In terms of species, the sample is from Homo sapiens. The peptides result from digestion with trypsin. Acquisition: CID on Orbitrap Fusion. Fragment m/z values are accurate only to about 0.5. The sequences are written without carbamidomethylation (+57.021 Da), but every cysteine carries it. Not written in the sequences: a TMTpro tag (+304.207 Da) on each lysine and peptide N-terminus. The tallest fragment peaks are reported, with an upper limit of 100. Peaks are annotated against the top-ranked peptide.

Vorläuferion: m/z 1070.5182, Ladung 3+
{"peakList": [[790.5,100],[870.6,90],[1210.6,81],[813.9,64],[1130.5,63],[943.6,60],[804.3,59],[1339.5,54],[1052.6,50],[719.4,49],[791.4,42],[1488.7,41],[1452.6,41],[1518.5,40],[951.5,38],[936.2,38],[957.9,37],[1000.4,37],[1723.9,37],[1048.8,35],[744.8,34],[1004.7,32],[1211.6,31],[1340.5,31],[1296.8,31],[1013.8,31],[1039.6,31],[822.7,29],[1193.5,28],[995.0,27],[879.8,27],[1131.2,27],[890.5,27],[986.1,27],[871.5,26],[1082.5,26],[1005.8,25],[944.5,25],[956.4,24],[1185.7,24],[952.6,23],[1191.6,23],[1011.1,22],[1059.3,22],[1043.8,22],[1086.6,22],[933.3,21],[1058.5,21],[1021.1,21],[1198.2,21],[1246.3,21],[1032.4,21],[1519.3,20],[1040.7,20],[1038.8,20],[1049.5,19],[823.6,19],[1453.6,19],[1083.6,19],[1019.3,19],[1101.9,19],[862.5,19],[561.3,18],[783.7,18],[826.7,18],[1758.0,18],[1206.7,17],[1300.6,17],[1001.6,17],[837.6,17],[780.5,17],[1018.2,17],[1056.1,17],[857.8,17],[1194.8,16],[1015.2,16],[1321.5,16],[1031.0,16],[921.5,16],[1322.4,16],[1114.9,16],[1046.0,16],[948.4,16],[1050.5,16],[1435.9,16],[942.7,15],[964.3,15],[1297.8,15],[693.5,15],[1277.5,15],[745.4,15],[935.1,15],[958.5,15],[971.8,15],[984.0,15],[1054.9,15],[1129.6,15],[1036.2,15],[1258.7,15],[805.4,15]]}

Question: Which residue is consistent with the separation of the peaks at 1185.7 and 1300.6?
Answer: Subtraction gives 114.9, which matches the residue mass of aspartate (D) (115.0).

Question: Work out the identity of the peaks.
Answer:
- 561.3: y5
- 804.3: y7
- 951.5: y8
- 1082.5: y9
- 1339.5: y11
- 1452.6: y12
- 783.7: y13 2+
- 1048.8: y18 2+
- 1246.3: y22 2+
- 719.4: b4
- 790.5: b5
- 1185.7: b9
- 1300.6: b10
- 1758.0: b14
- 879.8: b14 2+
- 936.2: b15 2+
- 1000.4: b16 2+
- 1130.5: b18 2+
- 1518.5: b25 2+
- 1193.5: y10-NH3
- 1321.5: y11-H2O
- 813.9: b13-H2O 2+
- 870.6: b14-H2O 2+
- 1194.8: b19-H2O 2+
- 1086.6: a8
- 1210.6: y21 2+ or y10
- 791.4: b5 13C
- 805.4: y7 13C
- 952.6: y8 13C
- 1083.6: y9 13C
- 1322.4: y11-H2O 13C
- 1340.5: y11 13C
- 1453.6: y12 13C

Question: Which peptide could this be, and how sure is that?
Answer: DISVAPLNADDQTLLEQMM(ox)DQDDGVR, 0.85; alternatively DISVAPLNADDQTLLEQM(ox)MDQDDGVR, 0.10
The peaks do not settle the modification site.

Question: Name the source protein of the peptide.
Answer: Solute carrier family 53 member 1 (XPR1, Q9UBH6), residues 628 to 653.